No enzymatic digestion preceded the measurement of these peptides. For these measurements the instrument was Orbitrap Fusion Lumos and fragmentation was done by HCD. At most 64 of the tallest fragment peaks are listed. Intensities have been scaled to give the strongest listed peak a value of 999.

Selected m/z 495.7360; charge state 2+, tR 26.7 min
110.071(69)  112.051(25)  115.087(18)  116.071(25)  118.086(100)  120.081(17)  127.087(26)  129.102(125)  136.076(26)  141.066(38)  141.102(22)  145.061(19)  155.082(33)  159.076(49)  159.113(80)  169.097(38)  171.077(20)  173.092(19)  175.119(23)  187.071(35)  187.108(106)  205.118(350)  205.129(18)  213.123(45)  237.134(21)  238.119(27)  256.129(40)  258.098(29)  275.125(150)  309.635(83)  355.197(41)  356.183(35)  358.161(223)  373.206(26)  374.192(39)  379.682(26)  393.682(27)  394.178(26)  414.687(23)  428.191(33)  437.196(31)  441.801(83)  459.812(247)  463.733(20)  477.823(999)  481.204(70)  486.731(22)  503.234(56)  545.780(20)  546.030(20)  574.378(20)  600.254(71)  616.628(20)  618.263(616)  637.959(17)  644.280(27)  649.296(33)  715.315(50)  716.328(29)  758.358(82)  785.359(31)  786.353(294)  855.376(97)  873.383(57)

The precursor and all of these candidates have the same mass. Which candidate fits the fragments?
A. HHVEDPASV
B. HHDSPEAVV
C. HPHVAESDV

A
b and y ions matched to peaks: 14 for A, 4 for B and 5 for C.

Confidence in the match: near certain
Peak assignments: 618.263: b5, 205.118: y2, 786.353: b7, 358.161: b6^2, 275.125: b2, 187.108: y2-18, 118.086: y1, 855.376: b8-18, 309.635: b5^2, 758.358: a7, 600.254: b5-18, 481.204: int HVED, 110.071: H immonium, 873.383: b8, 503.234: b4, 715.315: b6, 159.076: int AS, 355.197: y4-18, 256.129: int PAS, 374.192: b3, 169.097: int PA, 141.066: int AS-18, 356.183: b3-18, 428.191: b8-18^2, 437.196: b8^2, 393.682: b7^2, 238.119: int PAS-18, 373.206: y4, 486.731: p-18^2, 141.102: int PA-28, 237.134: int HV